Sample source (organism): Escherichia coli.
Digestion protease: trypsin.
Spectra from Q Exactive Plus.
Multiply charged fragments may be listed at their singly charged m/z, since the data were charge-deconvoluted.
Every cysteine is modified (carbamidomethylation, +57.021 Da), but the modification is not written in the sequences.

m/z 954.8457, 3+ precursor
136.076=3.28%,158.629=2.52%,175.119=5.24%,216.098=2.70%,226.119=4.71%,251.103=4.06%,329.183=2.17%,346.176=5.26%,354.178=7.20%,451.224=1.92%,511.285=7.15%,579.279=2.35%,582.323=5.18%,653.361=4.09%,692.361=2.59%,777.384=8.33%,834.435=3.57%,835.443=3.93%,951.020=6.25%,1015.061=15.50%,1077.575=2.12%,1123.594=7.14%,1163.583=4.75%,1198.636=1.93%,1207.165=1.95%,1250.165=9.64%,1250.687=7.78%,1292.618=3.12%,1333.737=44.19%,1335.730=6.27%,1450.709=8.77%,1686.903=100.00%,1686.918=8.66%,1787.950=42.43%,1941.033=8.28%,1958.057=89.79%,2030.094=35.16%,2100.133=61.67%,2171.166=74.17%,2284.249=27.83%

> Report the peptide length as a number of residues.
27 residues.

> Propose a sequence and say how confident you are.
YSISQLAAAGLTPQQPLGNHQQASLLR
Assignment confidence: firm, 99%
Could also be: none

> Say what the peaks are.
175.119 → y(1)+
1123.594 → y(10)+
1333.737 → y(12)+
1686.903 → y(15)+
1787.950 → y(16)+
951.020 → y(17)++
1958.057 → y(18)+
2100.133 → y(20)+
2171.166 → y(21)+
2284.249 → y(22)+
1250.165 → y(24)++
251.103 → b(2)+
579.279 → b(5)+
692.361 → b(6)+
834.435 → b(8)+
835.443 → y(15)-NH3++
1941.033 → y(18)-NH3+
1077.575 → y(21)-NH3++
346.176 → b(3)-H2O+
216.098 → internal SQ
226.119 → internal PQ
329.183 → internal ISQ
354.178 → internal PQQ
136.076 → imm Y

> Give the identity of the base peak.
m/z 1686.903 is y(15)+: the last 15 residues (PQQPLGNHQQASLLR), charge 1+.

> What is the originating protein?
Membrane-bound lytic murein transglycosylase B (mltB, P41052), residues 290 to 316.